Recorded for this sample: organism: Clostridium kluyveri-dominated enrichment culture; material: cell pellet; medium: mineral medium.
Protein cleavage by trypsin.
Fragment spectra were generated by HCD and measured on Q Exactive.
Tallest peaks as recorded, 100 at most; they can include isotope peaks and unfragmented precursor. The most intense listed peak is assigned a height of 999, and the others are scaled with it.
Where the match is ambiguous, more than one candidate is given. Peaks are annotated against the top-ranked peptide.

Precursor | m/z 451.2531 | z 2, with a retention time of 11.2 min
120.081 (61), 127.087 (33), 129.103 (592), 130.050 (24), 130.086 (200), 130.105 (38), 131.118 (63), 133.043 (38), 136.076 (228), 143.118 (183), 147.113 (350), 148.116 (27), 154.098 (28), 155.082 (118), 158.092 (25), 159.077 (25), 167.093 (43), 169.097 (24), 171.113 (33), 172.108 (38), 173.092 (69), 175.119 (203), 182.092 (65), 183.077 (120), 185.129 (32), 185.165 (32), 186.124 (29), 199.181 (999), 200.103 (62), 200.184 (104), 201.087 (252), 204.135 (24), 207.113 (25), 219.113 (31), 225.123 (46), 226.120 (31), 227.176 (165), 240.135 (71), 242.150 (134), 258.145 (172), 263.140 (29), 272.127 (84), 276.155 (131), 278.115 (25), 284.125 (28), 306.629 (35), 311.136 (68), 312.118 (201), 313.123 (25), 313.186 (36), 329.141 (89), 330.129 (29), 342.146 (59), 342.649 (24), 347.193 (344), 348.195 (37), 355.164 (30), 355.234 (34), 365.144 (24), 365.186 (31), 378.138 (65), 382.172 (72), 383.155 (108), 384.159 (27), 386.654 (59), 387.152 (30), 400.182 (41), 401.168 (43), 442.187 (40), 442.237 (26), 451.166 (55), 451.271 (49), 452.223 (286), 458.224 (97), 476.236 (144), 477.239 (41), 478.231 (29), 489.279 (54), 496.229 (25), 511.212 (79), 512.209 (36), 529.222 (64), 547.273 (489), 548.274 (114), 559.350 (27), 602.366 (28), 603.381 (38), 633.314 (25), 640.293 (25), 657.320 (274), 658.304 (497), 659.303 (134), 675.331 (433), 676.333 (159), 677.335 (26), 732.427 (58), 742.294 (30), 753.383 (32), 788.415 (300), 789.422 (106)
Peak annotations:
129.103 → y1-H2O
130.086 → y1-NH3
130.105 → y1-H2O isotope
147.113 → y1
148.116 → y1 isotope
172.108 → QA-CO internal
173.092 → AE-CO internal
183.077 → AE-H2O internal
199.181 → a2
200.103 → QA internal
200.184 → a2 isotope
201.087 → AE internal
227.176 → b2
242.150 → LQ internal
258.145 → y2-H2O
276.155 → y2
312.118 → EAE-H2O internal
313.123 → EAE-H2O internal isotope
313.186 → LQA internal
330.129 → EAE internal
347.193 → y3
348.195 → y3 isotope
355.234 → b3
400.182 → QAEA internal
401.168 → AEAE internal
458.224 → y4-H2O
476.236 → y4
477.239 → y4 isotope
547.273 → y5
548.274 → y5 isotope
657.320 → y6-H2O
658.304 → y6-NH3
659.303 → y6-NH3 isotope
675.331 → y6
676.333 → y6 isotope
677.335 → y6 2nd isotope
788.415 → y7
789.422 → y7 isotope
ID: ILQAEAEK
Reliability: 99%
Elemental formula: C39H68N10O14
Error: +0.0 ppm
Explained intensity: 67%
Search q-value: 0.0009
Observed mass: 900.492 Da
Residues whose order the peaks leave open: none